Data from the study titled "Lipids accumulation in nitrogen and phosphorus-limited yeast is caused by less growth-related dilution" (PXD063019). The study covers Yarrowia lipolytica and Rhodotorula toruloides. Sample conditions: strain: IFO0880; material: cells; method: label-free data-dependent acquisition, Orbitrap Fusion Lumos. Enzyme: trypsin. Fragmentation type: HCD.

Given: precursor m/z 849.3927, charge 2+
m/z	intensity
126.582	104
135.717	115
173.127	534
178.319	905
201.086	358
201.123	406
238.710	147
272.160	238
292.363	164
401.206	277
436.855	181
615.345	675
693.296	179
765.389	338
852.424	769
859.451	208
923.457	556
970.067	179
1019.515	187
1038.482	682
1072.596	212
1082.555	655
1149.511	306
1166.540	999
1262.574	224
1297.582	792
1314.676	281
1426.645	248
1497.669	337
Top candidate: SIAEMQDASFDNTLR
Posterior probability: 99%
Modifications: none; Molecular formula: C70H112N20O27S; Precursor error: -1.1 ppm; Share of listed intensity explained: 59%; Cleavages seen: 8 of 14; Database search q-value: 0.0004; Measured neutral mass: 1696.771 Da; Stretches of unproven order: S1-I2, F10-R15
Ion assignments:
a2+: 173.127
AE internal: 201.086
b2+: 201.123
b3+: 272.160
b4+: 401.206
y6+: 765.389
y7+: 852.424
y8+: 923.457
y9+: 1038.482
y10-NH3+: 1149.511
y10+: 1166.540
y11+: 1297.582
y13+: 1497.669